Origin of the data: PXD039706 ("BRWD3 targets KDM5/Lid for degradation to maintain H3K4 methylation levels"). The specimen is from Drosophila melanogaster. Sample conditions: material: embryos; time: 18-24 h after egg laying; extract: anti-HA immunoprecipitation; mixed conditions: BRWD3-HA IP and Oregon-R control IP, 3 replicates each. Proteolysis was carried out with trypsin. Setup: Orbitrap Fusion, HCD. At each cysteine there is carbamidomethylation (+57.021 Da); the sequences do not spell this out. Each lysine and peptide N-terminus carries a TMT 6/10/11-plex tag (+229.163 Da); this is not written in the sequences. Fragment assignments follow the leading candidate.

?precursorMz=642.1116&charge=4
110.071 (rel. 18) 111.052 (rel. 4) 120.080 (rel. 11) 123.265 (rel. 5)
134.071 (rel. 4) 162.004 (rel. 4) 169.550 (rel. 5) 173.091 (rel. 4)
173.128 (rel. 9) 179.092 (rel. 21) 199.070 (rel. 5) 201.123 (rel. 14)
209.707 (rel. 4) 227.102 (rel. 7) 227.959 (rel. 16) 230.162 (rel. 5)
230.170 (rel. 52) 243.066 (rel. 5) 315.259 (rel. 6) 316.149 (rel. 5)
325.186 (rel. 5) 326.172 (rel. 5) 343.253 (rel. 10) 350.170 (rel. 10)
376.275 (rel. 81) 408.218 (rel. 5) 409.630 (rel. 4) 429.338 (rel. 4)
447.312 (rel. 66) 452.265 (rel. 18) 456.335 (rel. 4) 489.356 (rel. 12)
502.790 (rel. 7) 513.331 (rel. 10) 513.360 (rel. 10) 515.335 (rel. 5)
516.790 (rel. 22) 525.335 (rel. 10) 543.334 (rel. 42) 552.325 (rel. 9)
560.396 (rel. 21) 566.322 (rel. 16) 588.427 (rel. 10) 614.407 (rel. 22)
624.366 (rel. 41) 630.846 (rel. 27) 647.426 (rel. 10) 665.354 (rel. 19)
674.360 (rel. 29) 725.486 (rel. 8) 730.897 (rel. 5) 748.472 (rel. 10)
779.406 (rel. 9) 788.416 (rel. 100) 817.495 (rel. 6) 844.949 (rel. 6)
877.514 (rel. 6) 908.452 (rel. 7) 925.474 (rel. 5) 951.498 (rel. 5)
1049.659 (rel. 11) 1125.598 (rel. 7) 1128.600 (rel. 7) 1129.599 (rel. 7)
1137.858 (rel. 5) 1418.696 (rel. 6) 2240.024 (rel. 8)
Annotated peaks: 376.275: y1, 447.312: y2, 560.396: y3, 647.426: y4, 748.472: y5, 877.514: y6, 452.265: b5^2, 516.790: b6^2, 566.322: b7^2, 630.846: b8^2, 674.360: b9^2, 730.897: b10^2, 788.416: b11^2, 844.949: b12^2, 665.354: b9-H2O^2, 779.406: b11-H2O^2, 951.498: b14-NH3^2, 173.128: SL-CO internal, 201.123: SL internal, 316.149: VES internal, 230.170: cleaved tag
Possible sequences:
- SGKGDEVESLDIETSLAK | 0.99
Mods: only the fixed ones
Monoisotopic mass: 2564.4154 Da
Precursor mass error: +0.8 ppm
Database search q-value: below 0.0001
Protein match: Restin homolog (CLIP-190, Q9VJE5)
Taxon: Drosophila melanogaster
Precursor neutral mass: 2564.417 Da
Order taken from the database: S1-D5